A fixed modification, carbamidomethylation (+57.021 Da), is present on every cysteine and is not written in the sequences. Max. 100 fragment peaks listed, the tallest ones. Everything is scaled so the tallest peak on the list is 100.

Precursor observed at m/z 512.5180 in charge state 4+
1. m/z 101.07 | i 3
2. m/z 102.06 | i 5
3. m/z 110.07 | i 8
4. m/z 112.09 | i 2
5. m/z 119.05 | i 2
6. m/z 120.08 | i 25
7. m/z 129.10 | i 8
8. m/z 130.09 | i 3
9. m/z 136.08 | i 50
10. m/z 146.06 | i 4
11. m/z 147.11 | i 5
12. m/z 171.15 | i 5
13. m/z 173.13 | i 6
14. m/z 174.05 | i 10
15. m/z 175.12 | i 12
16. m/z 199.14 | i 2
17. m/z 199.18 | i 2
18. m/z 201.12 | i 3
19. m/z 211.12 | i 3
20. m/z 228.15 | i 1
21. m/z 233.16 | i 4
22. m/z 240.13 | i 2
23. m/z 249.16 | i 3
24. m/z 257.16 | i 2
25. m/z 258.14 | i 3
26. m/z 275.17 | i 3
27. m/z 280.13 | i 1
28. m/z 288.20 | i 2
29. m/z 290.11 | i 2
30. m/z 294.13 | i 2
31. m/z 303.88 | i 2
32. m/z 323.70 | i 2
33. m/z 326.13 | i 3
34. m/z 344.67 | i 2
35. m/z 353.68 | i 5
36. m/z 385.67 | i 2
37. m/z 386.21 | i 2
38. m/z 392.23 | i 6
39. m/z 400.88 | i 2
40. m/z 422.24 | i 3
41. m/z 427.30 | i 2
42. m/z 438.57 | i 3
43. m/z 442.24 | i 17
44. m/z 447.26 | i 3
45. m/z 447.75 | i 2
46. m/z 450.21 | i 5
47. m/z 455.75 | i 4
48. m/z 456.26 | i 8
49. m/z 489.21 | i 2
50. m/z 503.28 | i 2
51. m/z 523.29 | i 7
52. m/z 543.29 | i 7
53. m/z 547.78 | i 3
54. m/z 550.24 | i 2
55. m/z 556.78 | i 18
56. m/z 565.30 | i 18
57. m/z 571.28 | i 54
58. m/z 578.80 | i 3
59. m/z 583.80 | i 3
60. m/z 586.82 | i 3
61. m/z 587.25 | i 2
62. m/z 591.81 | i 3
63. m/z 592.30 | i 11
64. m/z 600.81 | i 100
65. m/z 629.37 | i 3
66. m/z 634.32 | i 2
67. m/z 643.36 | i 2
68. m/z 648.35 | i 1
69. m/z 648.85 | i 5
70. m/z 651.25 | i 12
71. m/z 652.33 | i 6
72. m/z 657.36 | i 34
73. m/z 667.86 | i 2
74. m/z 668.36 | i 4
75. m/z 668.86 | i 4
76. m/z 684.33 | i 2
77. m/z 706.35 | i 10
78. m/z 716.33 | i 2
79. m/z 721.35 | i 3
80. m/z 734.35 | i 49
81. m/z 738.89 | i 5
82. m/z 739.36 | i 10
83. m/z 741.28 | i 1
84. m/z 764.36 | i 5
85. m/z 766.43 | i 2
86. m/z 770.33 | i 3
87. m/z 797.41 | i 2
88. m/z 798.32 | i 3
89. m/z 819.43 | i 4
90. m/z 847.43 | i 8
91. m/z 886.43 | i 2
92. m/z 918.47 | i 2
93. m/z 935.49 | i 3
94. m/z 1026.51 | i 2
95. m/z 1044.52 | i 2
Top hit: ARVDEYLAW(diox)QHTTLRR (confidence 90%)
Precursor mass error: +1.6 ppm | Intensity explained: 68% | Bond coverage: 10 of 15 | Residues the ladder does not order: A1-R2, V3-D4, T12-R15
Peaks accounted for: {"101.07": "imm. Q", "102.06": "imm. E", "110.07": "imm. H", "112.09": "imm. R-NH3", "136.08": "imm. Y", "175.12": "y1", "211.12": "b2-NH3", "228.15": "b2", "290.11": "int AW(diox)", "323.70": "y5(2+)", "392.23": "y6(2+)", "400.88": "y9(3+)", "438.57": "y10(3+)", "442.24": "b4", "447.26": "y7-H2O(2+)", "447.75": "y7-NH3(2+)", "456.26": "y7(2+)", "543.29": "a5", "556.78": "y8-NH3(2+)", "565.30": "y8(2+)", "571.28": "b5", "591.81": "y9-H2O(2+)", "592.30": "y9-NH3(2+)", "600.81": "y9(2+)", "629.37": "y5-NH3", "648.35": "y10-H2O(2+)", "648.85": "y10-NH3(2+)", "657.36": "y10(2+)", "706.35": "a6", "716.33": "b6-H2O", "734.35": "b6", "738.89": "y11(2+)", "766.43": "y6-NH3", "819.43": "a7", "847.43": "b7", "918.47": "b8"}

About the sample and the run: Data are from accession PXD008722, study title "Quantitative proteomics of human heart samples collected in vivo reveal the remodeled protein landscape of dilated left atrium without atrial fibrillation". Species: Homo sapiens. The sample: material: right atrium biopsy; clinical group: mitral valve regurgitation; fraction: 5. Cleaved with trypsin. The measurements used Q Exactive as the mass spectrometer and HCD for fragmentation.